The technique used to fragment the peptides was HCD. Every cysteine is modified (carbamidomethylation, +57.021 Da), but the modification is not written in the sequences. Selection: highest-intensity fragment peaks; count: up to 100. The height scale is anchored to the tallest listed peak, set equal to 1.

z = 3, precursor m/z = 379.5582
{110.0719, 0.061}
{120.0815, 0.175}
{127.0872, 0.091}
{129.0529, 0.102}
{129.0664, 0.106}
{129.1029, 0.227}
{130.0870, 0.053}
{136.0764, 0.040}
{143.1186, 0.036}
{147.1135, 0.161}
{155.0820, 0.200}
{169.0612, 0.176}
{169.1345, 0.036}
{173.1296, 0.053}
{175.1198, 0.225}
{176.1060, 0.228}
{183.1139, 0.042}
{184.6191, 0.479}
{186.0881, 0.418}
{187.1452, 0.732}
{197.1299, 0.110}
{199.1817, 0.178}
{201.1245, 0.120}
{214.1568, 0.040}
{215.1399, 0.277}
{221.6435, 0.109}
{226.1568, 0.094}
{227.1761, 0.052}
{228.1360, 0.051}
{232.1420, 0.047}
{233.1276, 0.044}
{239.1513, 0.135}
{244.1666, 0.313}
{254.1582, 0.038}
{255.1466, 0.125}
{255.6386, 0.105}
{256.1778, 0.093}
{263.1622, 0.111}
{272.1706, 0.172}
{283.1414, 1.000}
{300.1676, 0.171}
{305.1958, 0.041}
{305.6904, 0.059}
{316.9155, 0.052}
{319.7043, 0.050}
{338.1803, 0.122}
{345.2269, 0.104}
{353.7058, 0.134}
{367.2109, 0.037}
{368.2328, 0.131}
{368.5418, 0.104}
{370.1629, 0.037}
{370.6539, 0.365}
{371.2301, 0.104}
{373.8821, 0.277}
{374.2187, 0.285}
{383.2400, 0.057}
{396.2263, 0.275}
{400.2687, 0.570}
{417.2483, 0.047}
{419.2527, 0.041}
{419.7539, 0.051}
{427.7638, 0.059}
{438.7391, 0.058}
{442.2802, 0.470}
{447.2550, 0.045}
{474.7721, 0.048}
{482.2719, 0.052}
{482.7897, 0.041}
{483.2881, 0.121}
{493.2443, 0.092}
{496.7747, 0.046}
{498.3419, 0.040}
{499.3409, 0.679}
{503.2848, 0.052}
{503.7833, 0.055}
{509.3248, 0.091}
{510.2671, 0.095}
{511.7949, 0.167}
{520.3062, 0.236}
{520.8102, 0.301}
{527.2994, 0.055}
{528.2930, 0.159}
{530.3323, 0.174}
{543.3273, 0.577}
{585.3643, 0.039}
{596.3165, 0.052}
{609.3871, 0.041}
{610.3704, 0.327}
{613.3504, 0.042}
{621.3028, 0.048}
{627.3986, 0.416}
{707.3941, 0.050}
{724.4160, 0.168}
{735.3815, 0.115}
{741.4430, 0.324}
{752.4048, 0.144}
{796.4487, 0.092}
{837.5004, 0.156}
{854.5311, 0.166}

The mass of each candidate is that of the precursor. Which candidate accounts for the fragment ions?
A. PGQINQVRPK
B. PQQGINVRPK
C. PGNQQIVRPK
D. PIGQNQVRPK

Chosen: A (PGQINQVRPK).

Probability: 99%
Annotation: 283.14 is b3, 499.34 is y4, 400.27 is y3, 186.09 is GQ internal, 627.40 is y5, 610.37 is y5-NH3, 741.44 is y6, 244.17 is y2, 520.81 is y9^2 13C, 374.22 is p-NH3^3 13C, 373.88 is p-NH3^3, 396.23 is b4, 520.31 is y9^2, 129.10 is y1-H2O, 155.08 is b2, 724.42 is y6-NH3, 511.79 is y9-NH3^2, 854.53 is y7, 147.11 is y1, 837.50 is y7-NH3, 368.23 is a4, 255.15 is a3, 483.29 is y8-NH3^2, 510.27 is b5, 226.16 is y2-H2O, 256.18 is VR internal, 493.24 is b5-NH3, 127.09 is a2, 427.76 is y7^2, 305.69 is y5-NH3^2, 438.74 is b8-NH3^2, 383.24 is y3-NH3, 130.09 is y1-NH3, 482.27 is a5, 228.14 is IN internal, 621.30 is b6-NH3, 447.26 is b8^2, 419.25 is y7-NH3^2